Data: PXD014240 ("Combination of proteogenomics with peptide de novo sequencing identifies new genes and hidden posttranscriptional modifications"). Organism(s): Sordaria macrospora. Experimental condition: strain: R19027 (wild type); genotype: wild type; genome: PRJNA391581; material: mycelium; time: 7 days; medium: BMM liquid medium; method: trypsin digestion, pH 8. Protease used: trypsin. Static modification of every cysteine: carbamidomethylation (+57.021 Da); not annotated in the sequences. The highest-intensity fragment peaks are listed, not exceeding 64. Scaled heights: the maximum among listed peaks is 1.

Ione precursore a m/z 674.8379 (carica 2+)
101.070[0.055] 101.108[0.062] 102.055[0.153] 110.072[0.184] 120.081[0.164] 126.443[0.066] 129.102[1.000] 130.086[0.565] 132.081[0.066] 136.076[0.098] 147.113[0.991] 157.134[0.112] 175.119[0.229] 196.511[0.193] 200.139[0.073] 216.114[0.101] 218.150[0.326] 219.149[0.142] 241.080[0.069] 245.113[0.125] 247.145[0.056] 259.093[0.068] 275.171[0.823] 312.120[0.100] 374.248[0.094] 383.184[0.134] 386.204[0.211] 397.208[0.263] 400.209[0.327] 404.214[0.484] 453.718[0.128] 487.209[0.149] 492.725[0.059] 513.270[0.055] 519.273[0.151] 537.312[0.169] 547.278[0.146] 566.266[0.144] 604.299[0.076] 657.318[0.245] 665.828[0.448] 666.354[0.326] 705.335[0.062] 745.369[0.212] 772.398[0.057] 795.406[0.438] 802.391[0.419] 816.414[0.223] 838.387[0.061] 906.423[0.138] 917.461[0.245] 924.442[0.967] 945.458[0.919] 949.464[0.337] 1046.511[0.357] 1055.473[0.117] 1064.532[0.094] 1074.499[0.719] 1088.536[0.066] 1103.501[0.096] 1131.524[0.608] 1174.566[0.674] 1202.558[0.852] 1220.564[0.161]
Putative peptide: GWRFPTAEEGAK
Match probability: 0.99
Elemental formula: C61H89N17O18
Monoisotopic mass: 1347.6571 Da
Precursor error: +3.0 ppm
Organism: Sordaria macrospora
Precursor neutral mass: 1347.661 Da
Order not fixed by the main ion series: G1-R3
Annotation:
101.070[0.055](unassigned) 101.108[0.062](imm K) 102.055[0.153](imm E) 110.072[0.184](unassigned) 120.081[0.164](imm F) 126.443[0.066](unassigned) 129.102[1.000](y1-H2O) 130.086[0.565](y1-NH3) 132.081[0.066](unassigned) 136.076[0.098](unassigned) 147.113[0.991](y1) 157.134[0.112](unassigned) 175.119[0.229](unassigned) 196.511[0.193](unassigned) 200.139[0.073](y2-H2O) 216.114[0.101](a2) 218.150[0.326](y2) 219.149[0.142](unassigned) 241.080[0.069](EE-H2O internal) 245.113[0.125](unassigned) 247.145[0.056](unassigned) 259.093[0.068](EE internal) 275.171[0.823](y3) 312.120[0.100](unassigned) 374.248[0.094](unassigned) 383.184[0.134](b3-NH3) 386.204[0.211](y4-H2O) 397.208[0.263](unassigned) 400.209[0.327](b3) 404.214[0.484](y4) 453.718[0.128](unassigned) 487.209[0.149](unassigned) 492.725[0.059](unassigned) 513.270[0.055](unassigned) 519.273[0.151](unassigned) 537.312[0.169](unassigned) 547.278[0.146](b4) 566.266[0.144](b10 2+) 604.299[0.076](y6) 657.318[0.245](unassigned) 665.828[0.448](p-H2O 2+) 666.354[0.326](unassigned) 705.335[0.062](y7) 745.369[0.212](unassigned) 772.398[0.057](unassigned) 795.406[0.438](unassigned) 802.391[0.419](y8) 816.414[0.223](b7) 838.387[0.061](unassigned) 906.423[0.138](unassigned) 917.461[0.245](a8) 924.442[0.967](unassigned) 945.458[0.919](b8) 949.464[0.337](y9) 1046.511[0.357](a9) 1055.473[0.117](unassigned) 1064.532[0.094](unassigned) 1074.499[0.719](b9) 1088.536[0.066](y10-NH3) 1103.501[0.096](unassigned) 1131.524[0.608](b10) 1174.566[0.674](a11) 1202.558[0.852](b11) 1220.564[0.161](unassigned)